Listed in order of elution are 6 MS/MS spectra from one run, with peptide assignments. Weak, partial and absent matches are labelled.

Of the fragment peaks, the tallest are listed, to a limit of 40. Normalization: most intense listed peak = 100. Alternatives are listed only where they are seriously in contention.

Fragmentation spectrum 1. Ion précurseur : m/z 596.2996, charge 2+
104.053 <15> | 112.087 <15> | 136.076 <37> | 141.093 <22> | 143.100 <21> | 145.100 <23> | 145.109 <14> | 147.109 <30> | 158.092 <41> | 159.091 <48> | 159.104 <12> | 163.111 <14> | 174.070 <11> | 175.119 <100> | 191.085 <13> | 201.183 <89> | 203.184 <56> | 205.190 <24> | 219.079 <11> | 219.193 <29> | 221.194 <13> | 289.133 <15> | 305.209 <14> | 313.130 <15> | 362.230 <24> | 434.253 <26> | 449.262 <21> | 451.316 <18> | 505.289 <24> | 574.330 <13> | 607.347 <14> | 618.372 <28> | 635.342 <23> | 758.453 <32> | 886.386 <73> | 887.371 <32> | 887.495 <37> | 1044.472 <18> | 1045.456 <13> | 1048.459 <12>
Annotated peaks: y1 +R at 175.119; b1 +[+304.2054]-G at 362.230; b2 +S at 449.262; b3 +W at 635.342; y1-NH3 at 158.092; y2-NH3 at 289.133; a3 at 607.347; M immonium at 104.053; R-NH3 immonium at 112.087; Y immonium at 136.076; W immonium at 159.091
Rank 1: [+304.2054]-GSWYSMR isolated at M+1, probable
Molecular formula: C46[13C]7H79N14[15N]O14S | Theoretical neutral mass: 1189.5857 Da

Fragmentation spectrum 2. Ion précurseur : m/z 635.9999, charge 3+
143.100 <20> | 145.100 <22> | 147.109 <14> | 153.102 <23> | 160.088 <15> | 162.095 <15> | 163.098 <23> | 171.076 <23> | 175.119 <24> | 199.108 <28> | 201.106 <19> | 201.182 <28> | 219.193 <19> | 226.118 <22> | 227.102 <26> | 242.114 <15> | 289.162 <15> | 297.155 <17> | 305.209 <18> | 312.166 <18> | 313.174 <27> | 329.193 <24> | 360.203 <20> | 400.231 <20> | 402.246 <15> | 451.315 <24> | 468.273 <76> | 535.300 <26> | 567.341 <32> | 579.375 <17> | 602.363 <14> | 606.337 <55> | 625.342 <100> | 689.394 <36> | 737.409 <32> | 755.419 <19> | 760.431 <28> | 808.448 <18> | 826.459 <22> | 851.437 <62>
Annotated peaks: y1 +R at 175.119; y3 +PG at 329.193; y4 +A at 400.231; y6 +PQ at 625.342; y6²⁺ at 313.174; y8 +PE at 851.437; b1 +[+304.2054]-Y at 468.273; b2 +V at 567.341; b4 +TS at 755.419; b5 +A at 826.459; y3-NH3 at 312.166; b4-H2O at 737.409; b5-H2O at 808.448; int PE-CO at 199.108; int PQ at 226.118; int PE at 227.102; int PQA at 297.155
Rank 1: [+304.2054]-YVTSAPMPEPQAPGR isolated at M+1, confident
Molecular formula: C77[13C]7H133N22[15N]O25S | Theoretical neutral mass: 1903.9769 Da

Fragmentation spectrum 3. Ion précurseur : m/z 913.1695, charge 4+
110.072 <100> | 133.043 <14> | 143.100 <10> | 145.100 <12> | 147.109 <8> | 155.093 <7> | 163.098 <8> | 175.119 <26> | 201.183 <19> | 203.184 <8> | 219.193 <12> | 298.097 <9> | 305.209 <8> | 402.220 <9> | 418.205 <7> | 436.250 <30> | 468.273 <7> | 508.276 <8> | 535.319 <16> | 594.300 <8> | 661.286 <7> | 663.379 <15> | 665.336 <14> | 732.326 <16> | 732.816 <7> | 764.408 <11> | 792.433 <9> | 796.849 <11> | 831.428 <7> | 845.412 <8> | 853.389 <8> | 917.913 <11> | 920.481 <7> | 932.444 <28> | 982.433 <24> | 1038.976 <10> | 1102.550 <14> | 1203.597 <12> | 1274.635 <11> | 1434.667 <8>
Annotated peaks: y1 +R at 175.119; y3 +QD at 418.205; y5 +NE at 661.286; y6 +A at 732.326; y7 +L at 845.412; y8 +S at 932.444; y10 +GI at 1102.550; y11 +T at 1203.597; y12 +A at 1274.635; y13 +C[+57.0215] at 1434.667; b1 +[+304.2054]-M at 436.250; b2 +V at 535.319; b3 +Q at 663.379; b5 +EQ at 920.481; b9²⁺ at 732.816; b10²⁺ +Q at 796.849; b11²⁺ +L at 853.389; b12²⁺ +E at 917.913; b13²⁺ +E at 982.433; b14²⁺ +L at 1038.976; int C[+57.0215]H at 298.097; H immonium at 110.072; C(cam) immonium at 133.043
Rank 1: [+304.2054]-MVQEQC[+57.0215]C[+57.0215]HSQLEELHC[+57.0215]ATGISLANEQDR isolated at M+2, confident
Molecular formula: C140[13C]7H239N46[15N]O53S4 | Theoretical neutral mass: 3646.6539 Da

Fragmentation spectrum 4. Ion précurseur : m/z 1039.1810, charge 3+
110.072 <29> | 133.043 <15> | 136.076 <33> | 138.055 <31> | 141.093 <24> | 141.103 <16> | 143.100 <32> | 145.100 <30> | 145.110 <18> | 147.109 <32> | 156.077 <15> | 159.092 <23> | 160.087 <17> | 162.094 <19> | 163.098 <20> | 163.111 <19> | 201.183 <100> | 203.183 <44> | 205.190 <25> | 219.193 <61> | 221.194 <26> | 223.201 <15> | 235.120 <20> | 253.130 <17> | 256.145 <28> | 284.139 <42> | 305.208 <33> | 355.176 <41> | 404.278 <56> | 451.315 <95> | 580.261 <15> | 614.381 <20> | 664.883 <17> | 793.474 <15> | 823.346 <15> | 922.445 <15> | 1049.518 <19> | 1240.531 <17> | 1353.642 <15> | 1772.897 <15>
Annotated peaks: y1 +K[+304.2054] at 451.315; y4 +DQV at 793.474; b7 at 922.445; b10 +SAC[+57.0215] at 1240.531; b11 +I at 1353.642; C(cam) immonium at 133.043; Y immonium at 136.076; W immonium at 159.092
Rank 1: [+304.2054]-SGAGTEDSAC[+57.0215]IPWAYYSTVDQVK[+304.2054] isolated at M+2, possible

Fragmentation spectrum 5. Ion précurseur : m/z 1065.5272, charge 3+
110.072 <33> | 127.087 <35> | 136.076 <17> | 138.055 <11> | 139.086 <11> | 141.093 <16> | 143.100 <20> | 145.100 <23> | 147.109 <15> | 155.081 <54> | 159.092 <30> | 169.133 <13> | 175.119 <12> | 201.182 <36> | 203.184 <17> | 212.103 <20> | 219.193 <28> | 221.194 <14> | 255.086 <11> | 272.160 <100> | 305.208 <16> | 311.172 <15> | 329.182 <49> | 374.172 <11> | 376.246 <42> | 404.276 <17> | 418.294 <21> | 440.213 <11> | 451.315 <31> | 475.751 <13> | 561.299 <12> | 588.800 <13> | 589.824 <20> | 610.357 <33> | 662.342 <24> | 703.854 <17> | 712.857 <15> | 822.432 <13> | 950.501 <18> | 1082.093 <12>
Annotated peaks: y3 +PGV at 272.160; y4 +G at 329.182; b1 +[+304.2054]-A at 376.246; b3 +PH at 610.357; b5 +PD at 822.432; b6 +Q at 950.501; b6²⁺ at 475.751; b8²⁺ +PE at 588.800; b9²⁺ +F at 662.342; b10²⁺ +T at 712.857; y4-H2O at 311.172; b10-H2O²⁺ at 703.854; int GP-CO at 127.087; int GP at 155.081; int GPG at 212.103; int PEF at 374.172; int PVQD at 440.213; H immonium at 110.072; W immonium at 159.092
Rank 1: [+304.2054]-APHPDQPEFTPVQDELEAMELWGPGV isolated at M+1, probable
Molecular formula: C137[13C]7H213N34[15N]O45S | Theoretical neutral mass: 3192.5381 Da

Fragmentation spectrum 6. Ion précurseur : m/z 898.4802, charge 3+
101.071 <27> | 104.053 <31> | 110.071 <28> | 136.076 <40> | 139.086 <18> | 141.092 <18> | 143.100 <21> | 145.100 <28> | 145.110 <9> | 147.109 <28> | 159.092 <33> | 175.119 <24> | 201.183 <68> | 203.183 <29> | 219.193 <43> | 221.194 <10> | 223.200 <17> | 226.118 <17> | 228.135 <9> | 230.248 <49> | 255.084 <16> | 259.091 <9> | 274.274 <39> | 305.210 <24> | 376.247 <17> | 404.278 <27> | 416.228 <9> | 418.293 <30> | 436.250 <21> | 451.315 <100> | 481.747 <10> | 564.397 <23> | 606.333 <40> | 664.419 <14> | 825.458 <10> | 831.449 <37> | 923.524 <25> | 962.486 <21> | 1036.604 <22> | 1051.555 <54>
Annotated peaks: y1 +K[+304.2054] at 451.315; y2 +L at 564.397; b1 +[+304.2054]-A at 376.247; b3 +TE at 606.333; b5 +PQ at 831.449; b6 +M at 962.486; Q immonium at 101.071; M immonium at 104.053; Y immonium at 136.076; W immonium at 159.092; cleaved tag at 305.210
Rank 1: [+304.2054]-ATEPQMVLFNLYDDWLK[+304.2054] isolated at M+2, likely; [+304.2054]-ATEPQMVLFN[+0.9840]LYDDWLK[+304.2054] isolated at M+1, unlikely
The 1 Da shift has two readings: isotope or deamidation.

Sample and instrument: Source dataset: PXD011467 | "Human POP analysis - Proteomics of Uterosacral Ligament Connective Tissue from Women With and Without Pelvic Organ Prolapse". The sample was prepared from Homo sapiens. Tissue ground in liquid nitrogen, extracted in SDS/DTT/Tris buffer at 95 °C with sonication, tryptic digestion, iTRAQ labelling, LC-MS/MS on a Q Exactive. Sample details: material: uterosacral ligament connective tissue. Enzyme: trypsin. The spectra were recorded on Q Exactive.